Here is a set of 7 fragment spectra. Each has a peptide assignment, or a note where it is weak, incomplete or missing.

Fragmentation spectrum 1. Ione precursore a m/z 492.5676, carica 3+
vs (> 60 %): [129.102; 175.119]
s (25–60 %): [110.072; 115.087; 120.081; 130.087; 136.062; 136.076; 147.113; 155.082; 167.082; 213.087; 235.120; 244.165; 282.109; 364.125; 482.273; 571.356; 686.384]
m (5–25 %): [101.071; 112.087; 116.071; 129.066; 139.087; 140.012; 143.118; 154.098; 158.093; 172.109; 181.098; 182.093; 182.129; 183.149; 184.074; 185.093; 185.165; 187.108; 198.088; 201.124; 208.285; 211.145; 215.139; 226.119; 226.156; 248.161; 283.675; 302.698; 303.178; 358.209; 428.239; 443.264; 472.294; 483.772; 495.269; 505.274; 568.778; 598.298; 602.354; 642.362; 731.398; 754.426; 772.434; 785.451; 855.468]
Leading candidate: AGS(ph)PDITGSKPHTK
Conf.: almost certain
Molecular formula: C59H99N18O24P; Theoretical neutral mass: 1474.6817 Da; Error: -0.5 ppm; Protein match: Ubiquitin carboxyl-terminal hydrolase (NCU08579, Q7S020); Position in protein: 559-572; Precursor neutral mass: 1474.681 Da
Fragment annotation: 101.071 [a(2)+]; 110.072 [Imm-H]; 116.071 [y(2)-NH3++]; 129.066 [b(2)+]; 129.102 [y(1)-H2O+]; 130.087 [y(1)-NH3+]; 147.113 [y(1)+]; 198.088 [b(3)-H3PO4+]; 248.161 [y(2)+]; 428.239 [y(8)++]; 482.273 [y(4)+]; 754.426 [y(7)+]; 855.468 [y(8)+]

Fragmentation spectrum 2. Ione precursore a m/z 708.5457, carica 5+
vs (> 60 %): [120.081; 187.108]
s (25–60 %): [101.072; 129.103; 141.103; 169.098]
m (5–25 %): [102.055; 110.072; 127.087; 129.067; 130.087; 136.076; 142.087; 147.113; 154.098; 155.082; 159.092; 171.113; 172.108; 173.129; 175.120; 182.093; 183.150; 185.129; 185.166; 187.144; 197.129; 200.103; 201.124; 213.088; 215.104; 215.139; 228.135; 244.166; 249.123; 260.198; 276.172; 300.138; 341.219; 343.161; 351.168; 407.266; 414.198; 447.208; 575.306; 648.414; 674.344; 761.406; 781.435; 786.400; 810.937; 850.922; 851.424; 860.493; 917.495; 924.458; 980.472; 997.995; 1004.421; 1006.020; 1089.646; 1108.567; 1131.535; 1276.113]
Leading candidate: DVQAPAMFKPSDEQFFEDETHTKPDIQFLK
Conf.: highly likely
Molecular formula: C160H236N38O51S; Theoretical neutral mass: 3537.6762 Da; Error: +4.5 ppm; Precursor neutral mass: 3537.692 Da
Fragment annotation: 101.072 [Imm-Q]; 102.055 [Imm-E]; 110.072 [Imm-H]; 120.081 [Imm-F]; 129.103 [y(1)-H2O+]; 130.087 [y(1)-NH3+]; 141.103 [internal AP-CO]; 147.113 [y(1)+]; 169.098 [internal AP]; 172.108 [internal QA-CO]; 187.108 [a(2)+]; 200.103 [internal QA]; 213.088 [internal PD]; 215.104 [b(2)+]; 228.135 [internal VQ]; 260.198 [y(2)+]; 276.172 [internal FK]; 300.138 [internal PAM]; 343.161 [b(3)+]; 407.266 [y(3)+]; 414.198 [b(4)+]; 447.208 [internal PAMF]; 575.306 [internal PAMFK]; 648.414 [y(5)+]; 786.400 [y(13)++]; 850.922 [y(14)++]; 851.424 [y(14)++ isotope]; 860.493 [y(7)+]; 924.458 [y(15)++]; 997.995 [y(16)++]; 1089.646 [y(9)+]; 1131.535 [b(29)+++]; 1276.113 [y(21)++]

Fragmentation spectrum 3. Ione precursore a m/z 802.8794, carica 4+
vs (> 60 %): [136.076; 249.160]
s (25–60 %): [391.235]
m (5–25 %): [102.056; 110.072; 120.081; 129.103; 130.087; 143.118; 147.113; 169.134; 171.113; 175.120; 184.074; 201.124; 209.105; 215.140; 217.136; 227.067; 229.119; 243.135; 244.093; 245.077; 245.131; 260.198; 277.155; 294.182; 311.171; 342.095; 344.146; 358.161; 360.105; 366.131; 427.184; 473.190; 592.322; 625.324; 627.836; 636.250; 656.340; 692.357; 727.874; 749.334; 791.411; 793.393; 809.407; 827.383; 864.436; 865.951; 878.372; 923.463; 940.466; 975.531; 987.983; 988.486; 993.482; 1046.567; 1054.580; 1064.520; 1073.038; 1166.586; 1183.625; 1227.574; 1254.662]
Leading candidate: YIEDDLEADGLEDLYAEAHAAIREDPFK
Conf.: almost certain
Molecular formula: C142H210N34O51; Theoretical neutral mass: 3207.4884 Da; Error: +0.0 ppm; Protein match: Large ribosomal subunit protein uL18 (rpl-5, O59953); Position in protein: 229-256; Precursor neutral mass: 3207.488 Da
Fragment annotation: 102.056 [Imm-E]; 110.072 [Imm-H]; 120.081 [Imm-F]; 129.103 [y(1)-H2O+]; 130.087 [y(1)-NH3+]; 136.076 [Imm-Y]; 143.118 [internal GL-CO]; 147.113 [y(1)+]; 171.113 [internal GL]; 201.124 [internal DL-CO]; 209.105 [internal AH]; 215.140 [internal IE-CO]; 217.136 [internal PF-CO]; 227.067 [internal ED-H2O]; 229.119 [internal DL]; 243.135 [internal IE]; 244.093 [internal ADG]; 245.077 [internal ED]; 245.131 [internal PF]; 249.160 [a(2)+]; 277.155 [b(2)+]; 294.182 [y(2)+]; 342.095 [internal EDD-H2O]; 344.146 [internal DDL]; 358.161 [internal IED]; 360.105 [internal EDD]; 391.235 [y(3)+]; 473.190 [internal IEDD]; 592.322 [y(10)++]; 627.836 [y(11)++]; 636.250 [b(5)+]; 692.357 [y(12)++]; 727.874 [y(13)++]; 749.334 [b(6)+]; 791.411 [y(6)+]; 809.407 [y(14)++]; 865.951 [y(15)++]; 878.372 [b(7)+]; 923.463 [y(16)++]; 975.531 [y(8)+]; 987.983 [y(17)++]; 988.486 [y(17)++ isotope]; 1046.567 [y(9)+]; 1064.520 [y(19)-NH3++]; 1073.038 [y(19)++]; 1183.625 [y(10)+]; 1254.662 [y(11)+]

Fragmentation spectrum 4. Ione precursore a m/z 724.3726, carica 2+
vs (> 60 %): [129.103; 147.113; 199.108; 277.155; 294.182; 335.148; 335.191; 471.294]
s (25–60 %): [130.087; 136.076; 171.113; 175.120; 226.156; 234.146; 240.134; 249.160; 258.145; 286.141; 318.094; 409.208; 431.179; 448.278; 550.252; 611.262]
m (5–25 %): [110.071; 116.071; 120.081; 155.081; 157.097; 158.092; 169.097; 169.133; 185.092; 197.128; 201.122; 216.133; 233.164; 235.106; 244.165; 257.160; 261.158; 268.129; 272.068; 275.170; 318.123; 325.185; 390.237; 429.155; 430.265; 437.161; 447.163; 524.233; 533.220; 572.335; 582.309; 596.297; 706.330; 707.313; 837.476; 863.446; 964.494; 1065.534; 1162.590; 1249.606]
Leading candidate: TPSPTTYQTPVQK
Conf.: almost certain
Molecular formula: C64H102N16O22; Theoretical neutral mass: 1446.7355 Da; Error: -3.3 ppm; Protein match: Coronin (crn, Q7RXM4); Position in protein: 500-512; Precursor neutral mass: 1446.731 Da
Fragment annotation: 129.103 [y(1)-H2O+]; 130.087 [y(1)-NH3+]; 136.076 [Imm-Y]; 147.113 [y(1)+]; 171.113 [a(2)+]; 199.108 [b(2)+]; 257.160 [y(2)-H2O+]; 258.145 [a(3)+]; 268.129 [b(3)-H2O+]; 275.170 [y(2)+]; 286.141 [b(3)+]; 325.185 [internal PVQ]; 471.294 [y(4)+]; 572.335 [y(5)+]; 863.446 [y(7)+]; 964.494 [y(8)+]; 1162.590 [y(10)+]

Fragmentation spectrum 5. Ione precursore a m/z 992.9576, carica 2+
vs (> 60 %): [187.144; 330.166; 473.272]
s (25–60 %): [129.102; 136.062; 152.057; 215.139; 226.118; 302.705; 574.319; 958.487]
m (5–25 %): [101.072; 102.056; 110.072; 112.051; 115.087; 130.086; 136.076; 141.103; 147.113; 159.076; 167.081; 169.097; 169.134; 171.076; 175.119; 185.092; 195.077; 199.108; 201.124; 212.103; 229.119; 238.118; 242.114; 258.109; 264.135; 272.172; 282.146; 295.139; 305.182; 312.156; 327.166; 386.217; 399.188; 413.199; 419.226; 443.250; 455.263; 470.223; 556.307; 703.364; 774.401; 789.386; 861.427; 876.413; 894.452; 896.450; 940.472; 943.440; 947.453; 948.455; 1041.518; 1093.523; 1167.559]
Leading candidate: TIDLTSAGST(ph)PSAETPAGTK
Conf.: more likely than not
Could also be: TIDLTSAGS(ph)TPSAETPAGTK (less likely); TIDLTS(ph)AGSTPSAETPAGTK (less likely)
Too few site-determining ions to place the modification firmly.
Protein match: C2H2-type domain-containing protein (NCU04423, Q7RZ51); Position in protein: 737-756; Precursor neutral mass: 1983.901 Da
Fragment annotation under the best match: 102.056 [Imm-E]; 129.102 [y(1)-H2O+]; 130.086 [y(1)-NH3+]; 141.103 [internal PA-CO]; 147.113 [y(1)+]; 159.076 [internal SA]; 167.081 [internal PS-H2O]; 169.097 [internal PA]; 185.092 [internal PS]; 187.144 [a(2)+]; 199.108 [internal TP]; 201.124 [internal ID-CO]; 215.139 [b(2)+]; 226.118 [internal PAG]; 229.119 [internal ID]; 305.182 [y(3)+]; 312.156 [b(3)-H2O+]; 327.166 [internal TPAG]; 330.166 [b(3)+]; 399.188 [internal AETP]; 443.250 [b(4)+]; 455.263 [y(5)-H2O+]; 473.272 [y(5)+]; 556.307 [y(6)-H2O+]; 574.319 [y(6)+]; 703.364 [y(7)+]; 774.401 [y(8)+]; 861.427 [y(9)+]; 940.472 [y(10)-H2O+]; 958.487 [y(10)+]; 1041.518 [y(11)-H3PO4+]

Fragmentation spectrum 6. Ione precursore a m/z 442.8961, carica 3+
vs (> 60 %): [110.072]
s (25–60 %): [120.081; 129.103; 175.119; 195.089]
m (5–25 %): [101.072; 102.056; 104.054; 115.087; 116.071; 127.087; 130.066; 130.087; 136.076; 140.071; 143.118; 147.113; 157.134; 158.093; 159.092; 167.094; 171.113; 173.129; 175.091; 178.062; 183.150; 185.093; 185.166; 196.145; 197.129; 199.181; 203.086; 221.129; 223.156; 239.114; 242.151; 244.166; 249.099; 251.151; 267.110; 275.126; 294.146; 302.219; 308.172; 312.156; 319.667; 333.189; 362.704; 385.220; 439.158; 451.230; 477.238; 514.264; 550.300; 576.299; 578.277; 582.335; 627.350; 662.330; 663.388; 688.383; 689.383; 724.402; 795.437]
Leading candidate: ETVAMAPLEHTK
Conf.: almost certain
Molecular formula: C57H95N15O19S; Theoretical neutral mass: 1325.6649 Da; Error: +1.2 ppm; Protein match: Large ribosomal subunit protein uL29m (mrpl4, Q7S910); Position in protein: 110-121; Precursor neutral mass: 1325.666 Da
Fragment annotation: 102.056 [a(1)+]; 104.054 [Imm-M]; 110.072 [Imm-H]; 116.071 [y(2)-NH3++]; 129.103 [y(1)-H2O+]; 130.087 [y(1)-NH3+]; 147.113 [y(1)+]; 312.156 [b(3)-H2O+]; 362.704 [y(6)++]; 385.220 [y(3)+]; 514.264 [y(4)+]; 627.350 [y(5)+]; 724.402 [y(6)+]; 795.437 [y(7)+]

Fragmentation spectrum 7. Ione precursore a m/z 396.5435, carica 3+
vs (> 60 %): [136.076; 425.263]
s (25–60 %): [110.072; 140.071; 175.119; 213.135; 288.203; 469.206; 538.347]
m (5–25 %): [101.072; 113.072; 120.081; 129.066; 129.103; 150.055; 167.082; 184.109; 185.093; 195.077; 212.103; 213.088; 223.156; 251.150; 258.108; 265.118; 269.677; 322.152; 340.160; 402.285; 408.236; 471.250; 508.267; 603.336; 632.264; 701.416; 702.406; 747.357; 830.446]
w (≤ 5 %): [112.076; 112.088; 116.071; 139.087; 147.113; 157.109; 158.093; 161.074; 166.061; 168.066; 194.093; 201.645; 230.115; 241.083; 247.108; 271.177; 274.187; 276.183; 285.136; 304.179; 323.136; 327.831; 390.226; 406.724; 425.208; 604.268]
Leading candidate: QTQEYIHIR
Conf.: almost certain
Molecular formula: C52H82N16O16; Theoretical neutral mass: 1186.6095 Da; Error: -0.7 ppm; Protein match: Translation factor sui1 (NCU01981, Q7SE79); Position in protein: 25-33; Precursor neutral mass: 1186.609 Da
Fragment annotation: 101.072 [a(1)+]; 110.072 [Imm-H]; 112.088 [Imm-R-NH3]; 136.076 [Imm-Y]; 157.109 [y(1)-H2O+]; 158.093 [y(1)-NH3+]; 175.119 [y(1)+]; 212.103 [b(2)-H2O+]; 213.088 [b(2)-NH3+]; 213.135 [y(3)++]; 223.156 [internal IH-CO]; 230.115 [b(2)+]; 251.150 [internal IH]; 258.108 [internal QE]; 269.677 [y(4)++]; 271.177 [y(2)-NH3+]; 288.203 [y(2)+]; 340.160 [b(3)-H2O+]; 406.724 [y(6)-H2O++]; 408.236 [y(3)-NH3+]; 425.263 [y(3)+]; 469.206 [b(4)-H2O+]; 471.250 [y(7)-NH3++]; 538.347 [y(4)+]; 632.264 [b(5)-H2O+]; 701.416 [y(5)+]; 830.446 [y(6)+]

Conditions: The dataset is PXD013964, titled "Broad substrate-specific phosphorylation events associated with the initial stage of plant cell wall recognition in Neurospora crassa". Source species: Neurospora crassa. The enzyme used for digestion was trypsin. The mass spectrometer was Q Exactive.